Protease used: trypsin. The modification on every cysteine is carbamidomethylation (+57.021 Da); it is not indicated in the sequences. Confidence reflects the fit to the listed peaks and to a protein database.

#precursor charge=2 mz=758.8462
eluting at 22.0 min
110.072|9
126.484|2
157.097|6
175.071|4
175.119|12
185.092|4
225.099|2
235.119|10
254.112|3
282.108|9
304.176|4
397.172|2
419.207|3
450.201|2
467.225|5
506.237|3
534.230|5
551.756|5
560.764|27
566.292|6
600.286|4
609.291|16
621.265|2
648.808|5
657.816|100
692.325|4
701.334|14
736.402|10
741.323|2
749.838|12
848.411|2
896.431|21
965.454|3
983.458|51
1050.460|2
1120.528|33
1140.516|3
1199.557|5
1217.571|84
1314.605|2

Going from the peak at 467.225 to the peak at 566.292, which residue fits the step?
They sit 99.067 apart, and that matches valine (V) (residue mass 99.068).

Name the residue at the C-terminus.
Arginine (R)

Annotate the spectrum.
175.119 → y1+ +R
467.225 → y3+ +YE
566.292 → y4+ +V
736.402 → y6+ +GI
896.431 → y7+ +C
983.458 → y8+ +S
1120.528 → y9+ +H
560.764 → y9++
1217.571 → y10+ +P
609.291 → y10++
657.816 → y11++ +P
701.334 → y12++ +S
397.172 → b4+
534.230 → b5+ +H
621.265 → b6+ +S
1050.460 → b10+
450.201 → y3-NH3+
965.454 → y8-H2O+
551.756 → y9-H2O++
1199.557 → y10-H2O+
600.286 → y10-H2O++
648.808 → y11-H2O++
692.325 → y12-H2O++
282.108 → b3-H2O+
175.071 → a2+
506.237 → a5+
749.838 → precursor-H2O++
157.097 → internal-SP-CO
185.092 → internal-SP
225.099 → internal-HS
235.119 → internal-PH
110.072 → Imm-H

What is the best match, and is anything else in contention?
* DSPPHSCGIVYER 99%

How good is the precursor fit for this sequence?
Computed m/z 758.8461, giving +0.1 ppm error.

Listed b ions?
b4, b5, b6 and b10.

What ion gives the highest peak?
m/z 657.816 = y11++; the last 11 residues (PPHSCGIVYER), charge 2+.

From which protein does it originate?
Nuclease S1 (SMACR_01596, A0A8S8ZWP7), residues 86 to 98.